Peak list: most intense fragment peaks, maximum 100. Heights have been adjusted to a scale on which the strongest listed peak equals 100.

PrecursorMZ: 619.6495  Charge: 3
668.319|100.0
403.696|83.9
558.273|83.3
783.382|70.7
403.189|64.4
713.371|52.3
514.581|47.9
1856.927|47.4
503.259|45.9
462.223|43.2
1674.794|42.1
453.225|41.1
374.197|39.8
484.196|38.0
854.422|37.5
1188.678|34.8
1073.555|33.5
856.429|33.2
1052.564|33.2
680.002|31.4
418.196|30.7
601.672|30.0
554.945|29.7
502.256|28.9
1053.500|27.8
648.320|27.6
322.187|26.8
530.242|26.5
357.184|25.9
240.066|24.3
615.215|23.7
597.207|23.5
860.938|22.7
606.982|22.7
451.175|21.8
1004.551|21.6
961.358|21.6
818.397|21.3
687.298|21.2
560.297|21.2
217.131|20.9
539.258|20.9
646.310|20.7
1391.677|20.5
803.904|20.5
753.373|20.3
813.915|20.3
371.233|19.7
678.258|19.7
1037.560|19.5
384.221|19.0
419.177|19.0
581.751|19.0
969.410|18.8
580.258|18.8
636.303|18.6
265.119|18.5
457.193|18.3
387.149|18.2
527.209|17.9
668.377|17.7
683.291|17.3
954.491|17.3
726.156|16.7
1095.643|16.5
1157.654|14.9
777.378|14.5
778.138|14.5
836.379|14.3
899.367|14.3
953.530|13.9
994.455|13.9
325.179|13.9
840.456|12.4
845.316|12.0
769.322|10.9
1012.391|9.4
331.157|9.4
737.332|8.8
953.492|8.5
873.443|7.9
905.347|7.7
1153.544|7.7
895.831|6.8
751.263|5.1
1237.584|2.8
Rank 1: LAHAM[+15.9949]GAHVVAFTTSEAK - 0.90
Elemental formula: C81H129N23O25S
Error: +0.9 ppm
Bonds covered: 7 of 17
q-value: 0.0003
Peaks accounted for:
* 783.382 = y7
* 854.422 = y8 +A
* 953.492 = y9 +V
* 1052.564 = y10 +V
* 558.273 = y16^3
* 322.187 = b3 +LAH
* 668.319 = b7
* 403.189 = b8^2 +H
* 502.256 = b10^2 +VV
* 1856.927 = prec

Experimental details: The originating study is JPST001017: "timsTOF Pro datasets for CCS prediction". Taxon: Escherichia coli. Sample conditions: run type: fraction series; extract: tryptic digest, SCX StageTip fractionation; fraction: SCX fraction 1. Protease: trypsin. The mass spectrometer was timsTOF Pro.